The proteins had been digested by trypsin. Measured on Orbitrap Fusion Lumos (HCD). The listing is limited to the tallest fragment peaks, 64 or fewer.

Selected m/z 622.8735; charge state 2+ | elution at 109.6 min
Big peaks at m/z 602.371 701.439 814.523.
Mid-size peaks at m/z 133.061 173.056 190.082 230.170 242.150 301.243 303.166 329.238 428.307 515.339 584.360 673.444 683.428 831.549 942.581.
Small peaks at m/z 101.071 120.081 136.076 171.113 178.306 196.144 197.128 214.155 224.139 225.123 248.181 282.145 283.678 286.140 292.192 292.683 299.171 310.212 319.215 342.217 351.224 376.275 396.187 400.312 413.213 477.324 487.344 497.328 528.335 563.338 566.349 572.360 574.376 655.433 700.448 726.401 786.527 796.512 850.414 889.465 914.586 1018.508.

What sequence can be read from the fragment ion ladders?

The 2+ precursor at m/z 622.8735 corresponds to a neutral mass of 1243.732 Da.

y series, C-terminal residue first, counted from water plus a proton (19.018):
y1 133.061: +114.043 = N
y2 190.082: +57.021 = G
y3 303.166: +113.084 = L/I
MH+ minus the last y ion: 941.57 = an open gap

Here is the b series, read from the N-terminus and starting from a proton (1.007):
b1 329.238: +328.231 = V with the terminal +229.16
b2 428.307: +99.069 = V
b3 515.339: +87.032 = S
b4 602.371: +87.032 = S
b5 701.439: +99.068 = V
b6 814.523: +113.084 = L/I
b7 942.581: +128.058 = Q
From the final b ion to the full peptide (MH+, water subtracted): 284.15 = maybe Q + R; order not shown

We match the spectrum to [TMT6plex]-VVSSVLQLGN, calculated mass 1243.734 Da. The ladders do not distinguish L from I.

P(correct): 99%
Peak assignments: imm Q 101.071; y1 133.061; internal LG 171.113; y2-NH3 173.056; y2 190.082; internal LQ-CO 214.155; intact tag 230.170; internal LQ 242.150; y3-NH3 286.140; internal QLG 299.171; a1 301.243; y3 303.166; b1 329.238; a2 400.312; y4-H2O 413.213; b2 428.307; a3 487.344; b3-H2O 497.328; b3 515.339; a4 574.376; b4-H2O 584.360; b4 602.371; a5 673.444; b5-H2O 683.428; b5 701.439; a6 786.527; b6-H2O 796.512; b6 814.523; a7 914.586; b7 942.581